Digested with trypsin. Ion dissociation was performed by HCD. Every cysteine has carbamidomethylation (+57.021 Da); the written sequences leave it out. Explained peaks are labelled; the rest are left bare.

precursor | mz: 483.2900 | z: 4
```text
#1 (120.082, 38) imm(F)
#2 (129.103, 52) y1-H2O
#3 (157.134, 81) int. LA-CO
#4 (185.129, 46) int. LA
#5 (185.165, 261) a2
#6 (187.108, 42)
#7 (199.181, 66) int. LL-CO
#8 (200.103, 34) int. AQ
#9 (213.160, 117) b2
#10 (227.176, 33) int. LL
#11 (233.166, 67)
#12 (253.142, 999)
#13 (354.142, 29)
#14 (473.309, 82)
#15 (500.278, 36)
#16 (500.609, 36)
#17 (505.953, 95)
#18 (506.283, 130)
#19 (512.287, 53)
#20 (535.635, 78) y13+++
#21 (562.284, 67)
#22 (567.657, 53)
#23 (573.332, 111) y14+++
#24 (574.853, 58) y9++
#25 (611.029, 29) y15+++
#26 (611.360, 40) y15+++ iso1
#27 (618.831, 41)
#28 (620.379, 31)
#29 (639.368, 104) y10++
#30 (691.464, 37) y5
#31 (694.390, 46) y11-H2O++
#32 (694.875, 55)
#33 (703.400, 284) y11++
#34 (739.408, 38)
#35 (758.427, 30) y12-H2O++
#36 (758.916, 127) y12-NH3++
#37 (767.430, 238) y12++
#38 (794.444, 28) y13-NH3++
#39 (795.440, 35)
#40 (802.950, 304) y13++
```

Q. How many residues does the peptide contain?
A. The peptide is 16 residues long.

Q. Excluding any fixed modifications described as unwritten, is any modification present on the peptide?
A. Negative.

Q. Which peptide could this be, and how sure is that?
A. VLLAQQEARTEFLRKK (almost certain)

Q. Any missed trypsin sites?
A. 3, after R9, R14 and K15.

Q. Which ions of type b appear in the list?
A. b2.

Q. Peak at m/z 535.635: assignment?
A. m/z 535.635 = y13+++; the last 13 residues (AQQEARTEFLRKK), charge 3+.

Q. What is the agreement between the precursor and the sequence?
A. Error +7.7 ppm vs. calculated m/z 483.2863.